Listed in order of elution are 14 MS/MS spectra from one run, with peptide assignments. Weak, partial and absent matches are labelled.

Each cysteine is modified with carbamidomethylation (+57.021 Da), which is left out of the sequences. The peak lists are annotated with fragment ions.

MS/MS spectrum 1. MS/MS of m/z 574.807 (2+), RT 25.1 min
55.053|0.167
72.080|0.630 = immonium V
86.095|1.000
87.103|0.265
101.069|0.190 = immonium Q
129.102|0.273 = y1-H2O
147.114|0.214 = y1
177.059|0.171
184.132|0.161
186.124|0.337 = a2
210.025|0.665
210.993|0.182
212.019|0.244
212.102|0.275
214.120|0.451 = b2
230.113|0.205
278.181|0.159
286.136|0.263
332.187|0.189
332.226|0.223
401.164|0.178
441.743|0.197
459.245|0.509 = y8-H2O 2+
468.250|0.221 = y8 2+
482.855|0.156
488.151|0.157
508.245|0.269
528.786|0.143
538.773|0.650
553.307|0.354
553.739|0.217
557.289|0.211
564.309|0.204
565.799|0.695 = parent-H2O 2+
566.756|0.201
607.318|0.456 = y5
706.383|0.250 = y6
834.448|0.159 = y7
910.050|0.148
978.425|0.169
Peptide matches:
1. VNTQVTMK[+43.0058]GK - 60%

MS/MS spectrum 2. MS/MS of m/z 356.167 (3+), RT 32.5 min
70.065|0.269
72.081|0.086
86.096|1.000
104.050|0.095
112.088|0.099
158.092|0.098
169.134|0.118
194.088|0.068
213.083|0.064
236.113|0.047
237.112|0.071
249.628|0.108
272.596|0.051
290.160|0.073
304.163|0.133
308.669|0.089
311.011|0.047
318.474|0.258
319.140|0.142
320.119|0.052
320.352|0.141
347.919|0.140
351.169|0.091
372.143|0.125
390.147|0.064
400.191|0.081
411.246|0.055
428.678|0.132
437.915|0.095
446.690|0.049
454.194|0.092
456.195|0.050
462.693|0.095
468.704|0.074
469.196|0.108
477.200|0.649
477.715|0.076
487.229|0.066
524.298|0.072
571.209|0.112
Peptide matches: no confident match

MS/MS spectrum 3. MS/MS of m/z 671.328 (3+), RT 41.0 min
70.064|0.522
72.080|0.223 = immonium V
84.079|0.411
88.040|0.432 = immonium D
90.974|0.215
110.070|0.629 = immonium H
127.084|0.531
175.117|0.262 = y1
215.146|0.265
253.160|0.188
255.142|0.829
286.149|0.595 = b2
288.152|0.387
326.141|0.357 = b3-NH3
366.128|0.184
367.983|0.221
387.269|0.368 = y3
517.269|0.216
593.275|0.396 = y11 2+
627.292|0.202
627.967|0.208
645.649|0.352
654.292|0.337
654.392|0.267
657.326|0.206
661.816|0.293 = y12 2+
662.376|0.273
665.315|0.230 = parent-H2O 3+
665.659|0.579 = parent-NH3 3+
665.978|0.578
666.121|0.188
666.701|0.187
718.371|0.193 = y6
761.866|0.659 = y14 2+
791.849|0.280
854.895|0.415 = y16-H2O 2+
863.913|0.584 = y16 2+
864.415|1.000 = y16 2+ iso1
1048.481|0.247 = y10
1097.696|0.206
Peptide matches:
1. NK[+43.0058]GFTVHHGDGTDTDVLR - 35%

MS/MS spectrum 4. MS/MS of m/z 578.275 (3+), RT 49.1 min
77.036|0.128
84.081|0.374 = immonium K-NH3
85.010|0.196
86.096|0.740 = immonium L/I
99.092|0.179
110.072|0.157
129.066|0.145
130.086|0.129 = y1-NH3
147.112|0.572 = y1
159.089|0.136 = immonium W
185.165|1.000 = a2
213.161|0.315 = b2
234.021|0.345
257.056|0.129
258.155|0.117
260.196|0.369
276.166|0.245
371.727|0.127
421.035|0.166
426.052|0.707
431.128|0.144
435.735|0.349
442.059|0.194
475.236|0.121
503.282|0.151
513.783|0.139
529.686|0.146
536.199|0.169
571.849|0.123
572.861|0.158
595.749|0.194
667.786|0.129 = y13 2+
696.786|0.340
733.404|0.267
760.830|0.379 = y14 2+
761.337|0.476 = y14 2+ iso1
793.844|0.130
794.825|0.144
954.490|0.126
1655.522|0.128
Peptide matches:
1. VIWTSESGSTSATLQK with a calcium ion in place of two protons (+37.947 Da) (unlocalised) - 25%

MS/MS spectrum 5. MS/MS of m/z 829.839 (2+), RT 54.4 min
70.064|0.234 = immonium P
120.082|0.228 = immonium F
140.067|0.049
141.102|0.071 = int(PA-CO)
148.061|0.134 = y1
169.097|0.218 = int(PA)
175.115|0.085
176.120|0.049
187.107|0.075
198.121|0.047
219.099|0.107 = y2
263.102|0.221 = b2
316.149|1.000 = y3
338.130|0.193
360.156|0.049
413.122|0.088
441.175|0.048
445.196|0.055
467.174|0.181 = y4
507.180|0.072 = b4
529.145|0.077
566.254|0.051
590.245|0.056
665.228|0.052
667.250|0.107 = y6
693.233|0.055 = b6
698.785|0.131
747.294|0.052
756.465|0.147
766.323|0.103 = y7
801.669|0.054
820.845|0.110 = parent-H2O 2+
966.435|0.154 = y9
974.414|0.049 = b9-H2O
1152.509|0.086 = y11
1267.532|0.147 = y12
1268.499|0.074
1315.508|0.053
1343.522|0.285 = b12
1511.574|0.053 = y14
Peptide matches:
1. FDEDGESIVEAEPAE and a sodium ion in place of a proton (+21.982 Da), position not fixed by the fragments - 90%
Protein's organism: Haloferax mediterranei

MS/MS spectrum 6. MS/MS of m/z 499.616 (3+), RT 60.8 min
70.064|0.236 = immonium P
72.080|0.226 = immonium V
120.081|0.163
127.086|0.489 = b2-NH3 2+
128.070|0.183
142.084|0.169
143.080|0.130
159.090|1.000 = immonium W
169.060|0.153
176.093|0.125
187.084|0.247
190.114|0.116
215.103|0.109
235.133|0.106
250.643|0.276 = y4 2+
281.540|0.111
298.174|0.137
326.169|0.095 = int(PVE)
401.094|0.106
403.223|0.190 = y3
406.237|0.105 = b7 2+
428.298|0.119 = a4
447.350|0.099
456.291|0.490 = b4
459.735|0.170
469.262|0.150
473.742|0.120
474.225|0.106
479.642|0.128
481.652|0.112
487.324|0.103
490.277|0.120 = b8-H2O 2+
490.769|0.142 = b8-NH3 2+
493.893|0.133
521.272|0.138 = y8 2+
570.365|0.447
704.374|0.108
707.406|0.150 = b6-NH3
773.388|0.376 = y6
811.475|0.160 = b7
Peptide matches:
1. RLSVPK[+43.0058]SWPVER - 40%

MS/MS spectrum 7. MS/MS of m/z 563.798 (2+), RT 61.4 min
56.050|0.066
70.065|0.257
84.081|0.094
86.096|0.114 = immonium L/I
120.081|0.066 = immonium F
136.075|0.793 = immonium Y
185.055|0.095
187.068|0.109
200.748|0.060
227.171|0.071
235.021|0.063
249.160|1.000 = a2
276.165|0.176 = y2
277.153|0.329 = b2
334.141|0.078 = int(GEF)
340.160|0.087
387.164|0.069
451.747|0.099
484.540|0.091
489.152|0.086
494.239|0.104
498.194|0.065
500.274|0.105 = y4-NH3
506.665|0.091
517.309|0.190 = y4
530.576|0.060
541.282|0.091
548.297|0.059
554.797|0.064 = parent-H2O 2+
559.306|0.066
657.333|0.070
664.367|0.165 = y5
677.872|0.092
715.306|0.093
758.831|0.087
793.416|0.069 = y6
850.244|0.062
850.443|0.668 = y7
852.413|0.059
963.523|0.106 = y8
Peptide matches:
1. YLGEFQLTR - 99%
Share of listed intensity explained: 64% | Protein's organism: Haloferax mediterranei | Order not fixed by the main ion series: Q6-L7, T8-R9

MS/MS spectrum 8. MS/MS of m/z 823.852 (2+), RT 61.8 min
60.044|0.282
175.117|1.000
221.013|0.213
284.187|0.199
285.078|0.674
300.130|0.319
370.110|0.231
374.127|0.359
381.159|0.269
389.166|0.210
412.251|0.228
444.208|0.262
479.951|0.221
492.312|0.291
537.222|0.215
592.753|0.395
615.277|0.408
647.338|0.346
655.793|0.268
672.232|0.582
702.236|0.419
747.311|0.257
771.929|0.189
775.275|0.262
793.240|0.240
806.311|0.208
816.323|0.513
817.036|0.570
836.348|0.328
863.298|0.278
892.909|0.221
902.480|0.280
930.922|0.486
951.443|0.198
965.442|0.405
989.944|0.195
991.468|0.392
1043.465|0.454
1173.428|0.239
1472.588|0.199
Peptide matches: no peptide assigned

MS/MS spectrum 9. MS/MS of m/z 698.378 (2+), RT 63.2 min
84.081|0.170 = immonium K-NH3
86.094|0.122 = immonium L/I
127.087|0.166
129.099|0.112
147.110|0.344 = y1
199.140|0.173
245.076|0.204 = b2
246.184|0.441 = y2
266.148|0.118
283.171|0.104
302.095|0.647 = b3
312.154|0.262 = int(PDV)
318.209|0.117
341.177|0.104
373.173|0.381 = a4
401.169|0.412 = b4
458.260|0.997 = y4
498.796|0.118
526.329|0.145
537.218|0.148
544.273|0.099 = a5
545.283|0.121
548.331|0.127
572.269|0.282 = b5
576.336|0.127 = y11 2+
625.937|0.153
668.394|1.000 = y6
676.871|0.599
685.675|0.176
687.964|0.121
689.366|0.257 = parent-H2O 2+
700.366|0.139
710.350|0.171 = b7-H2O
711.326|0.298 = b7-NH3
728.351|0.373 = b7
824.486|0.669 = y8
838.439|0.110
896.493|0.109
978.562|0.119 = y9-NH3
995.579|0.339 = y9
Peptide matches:
1. DEGVK[+43.0058]GVPIPDVK - 90%
Share of listed intensity explained: 72% | Protein's organism: Haloferax mediterranei | Order not fixed by the main ion series: D1-E2, G6-V7, P8-I9, P10-D11

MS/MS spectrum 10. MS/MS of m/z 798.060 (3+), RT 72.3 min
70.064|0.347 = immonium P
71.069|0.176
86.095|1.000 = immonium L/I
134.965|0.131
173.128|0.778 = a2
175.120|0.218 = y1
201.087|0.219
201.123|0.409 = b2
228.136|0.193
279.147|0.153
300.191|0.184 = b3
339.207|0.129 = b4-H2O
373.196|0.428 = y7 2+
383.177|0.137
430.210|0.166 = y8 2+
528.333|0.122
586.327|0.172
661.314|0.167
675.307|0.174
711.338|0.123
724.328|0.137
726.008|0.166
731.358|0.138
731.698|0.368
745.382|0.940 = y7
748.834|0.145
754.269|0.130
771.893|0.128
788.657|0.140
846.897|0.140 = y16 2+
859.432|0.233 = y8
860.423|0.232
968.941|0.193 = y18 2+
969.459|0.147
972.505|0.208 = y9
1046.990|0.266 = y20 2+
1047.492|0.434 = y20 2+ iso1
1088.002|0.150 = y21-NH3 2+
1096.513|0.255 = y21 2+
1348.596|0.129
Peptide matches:
1. TVVGVDENSTPDIALNPDSASLR plus a sodium ion in place of a proton (+21.982 Da), site not determined - 40%

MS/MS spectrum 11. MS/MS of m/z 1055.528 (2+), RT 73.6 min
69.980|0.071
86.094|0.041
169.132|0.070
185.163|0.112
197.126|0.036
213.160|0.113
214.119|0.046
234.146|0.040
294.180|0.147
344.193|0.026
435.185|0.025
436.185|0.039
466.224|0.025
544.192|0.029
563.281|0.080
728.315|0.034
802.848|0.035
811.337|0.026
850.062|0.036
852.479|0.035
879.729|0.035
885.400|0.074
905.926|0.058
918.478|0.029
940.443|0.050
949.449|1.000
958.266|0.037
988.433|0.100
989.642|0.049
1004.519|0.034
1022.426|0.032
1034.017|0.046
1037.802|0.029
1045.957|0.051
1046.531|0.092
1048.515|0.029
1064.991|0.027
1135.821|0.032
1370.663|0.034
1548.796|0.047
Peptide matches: no peptide assigned

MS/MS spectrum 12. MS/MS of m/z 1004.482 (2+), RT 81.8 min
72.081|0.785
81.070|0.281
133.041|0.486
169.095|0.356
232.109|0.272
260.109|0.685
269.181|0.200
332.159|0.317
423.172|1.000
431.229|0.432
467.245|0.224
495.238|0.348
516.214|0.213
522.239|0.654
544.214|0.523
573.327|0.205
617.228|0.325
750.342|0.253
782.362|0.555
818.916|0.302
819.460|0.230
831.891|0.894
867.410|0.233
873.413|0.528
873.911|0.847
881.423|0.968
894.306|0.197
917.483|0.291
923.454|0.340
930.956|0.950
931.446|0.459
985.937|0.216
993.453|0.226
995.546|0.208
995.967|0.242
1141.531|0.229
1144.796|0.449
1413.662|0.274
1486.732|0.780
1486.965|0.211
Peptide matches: not identified

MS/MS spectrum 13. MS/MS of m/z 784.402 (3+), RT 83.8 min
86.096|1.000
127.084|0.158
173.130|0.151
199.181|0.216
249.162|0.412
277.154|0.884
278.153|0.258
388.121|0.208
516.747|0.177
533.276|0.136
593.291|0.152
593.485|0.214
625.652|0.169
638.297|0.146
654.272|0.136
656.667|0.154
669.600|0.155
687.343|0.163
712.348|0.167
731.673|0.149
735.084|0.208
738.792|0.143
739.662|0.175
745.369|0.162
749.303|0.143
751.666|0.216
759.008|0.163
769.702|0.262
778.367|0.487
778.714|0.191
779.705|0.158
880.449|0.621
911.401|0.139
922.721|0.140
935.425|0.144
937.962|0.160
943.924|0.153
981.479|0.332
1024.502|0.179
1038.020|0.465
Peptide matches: not identified

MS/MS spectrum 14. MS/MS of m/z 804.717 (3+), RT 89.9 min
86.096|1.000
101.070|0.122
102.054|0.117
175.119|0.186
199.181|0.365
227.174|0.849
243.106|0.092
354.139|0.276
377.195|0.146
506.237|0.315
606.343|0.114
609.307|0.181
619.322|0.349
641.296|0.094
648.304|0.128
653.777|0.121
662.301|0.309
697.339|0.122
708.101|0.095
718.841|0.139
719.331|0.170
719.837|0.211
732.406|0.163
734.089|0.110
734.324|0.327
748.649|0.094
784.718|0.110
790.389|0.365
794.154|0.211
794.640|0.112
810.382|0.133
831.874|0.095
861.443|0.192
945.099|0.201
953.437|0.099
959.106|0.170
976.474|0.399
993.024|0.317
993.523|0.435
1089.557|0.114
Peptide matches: not identified

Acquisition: The analysed material came from Haloferax mediterranei ATCC 33500. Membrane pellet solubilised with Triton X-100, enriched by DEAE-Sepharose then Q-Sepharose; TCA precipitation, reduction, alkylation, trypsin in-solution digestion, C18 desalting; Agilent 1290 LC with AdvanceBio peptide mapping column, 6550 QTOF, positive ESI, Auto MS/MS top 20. Sample details: strain: R-4 (ATCC 33500); material: membrane fraction (detergent micelles); genotype: wild type; treatment: anaerobic with 50 mM nitrate (denitrifying); time: 6 days anaerobic incubation; medium: 20% salt water with 0.5% yeast extract; extract: Triton X-100 solubilised membrane proteins; method: reversed-phase peptide LC, positive ESI QTOF, Auto MS/MS. Digestion protease: trypsin. Peptide fragmentation: CID.